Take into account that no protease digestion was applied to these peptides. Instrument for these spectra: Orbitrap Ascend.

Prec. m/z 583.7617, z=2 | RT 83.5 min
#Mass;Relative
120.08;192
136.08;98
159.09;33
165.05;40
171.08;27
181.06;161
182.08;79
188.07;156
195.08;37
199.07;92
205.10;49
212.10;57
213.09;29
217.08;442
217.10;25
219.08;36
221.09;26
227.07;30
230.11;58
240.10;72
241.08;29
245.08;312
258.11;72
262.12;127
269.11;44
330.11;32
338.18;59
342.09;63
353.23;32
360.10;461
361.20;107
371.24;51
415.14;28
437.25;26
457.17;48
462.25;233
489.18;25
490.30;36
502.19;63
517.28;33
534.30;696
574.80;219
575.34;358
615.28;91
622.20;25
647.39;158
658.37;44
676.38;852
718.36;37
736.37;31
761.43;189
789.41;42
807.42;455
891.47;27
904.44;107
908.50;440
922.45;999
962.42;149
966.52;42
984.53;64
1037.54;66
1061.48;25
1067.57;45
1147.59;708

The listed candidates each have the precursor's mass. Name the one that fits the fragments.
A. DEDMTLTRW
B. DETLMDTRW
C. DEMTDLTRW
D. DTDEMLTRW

Candidate A: DEDMTLTRW. Tally of matched b and y ions: 10 for A, 6 for B, 7 for C and 6 for D.

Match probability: 0.99
Peak labels:
- 159.09: imm W
- 205.10: y1
- 217.08: a2
- 227.07: b2-H2O
- 245.08: b2
- 342.09: b3-H2O
- 353.23: LTR-H2O internal
- 360.10: b3
- 361.20: y2
- 371.24: LTR internal
- 462.25: y3
- 575.34: y4
- 658.37: y5-H2O
- 676.38: y5
- 789.41: y6-H2O
- 807.42: y6
- 904.44: y7-H2O
- 922.45: y7
- 962.42: b8
Likely also present: QEFNLPVRY (2+, m/z 583.30): y1 182.08, b2 258.11, y2 338.18, y3 437.25, y4 534.30, y5 647.39, y6 761.43, y7 908.50, b8 984.53, y8 1037.54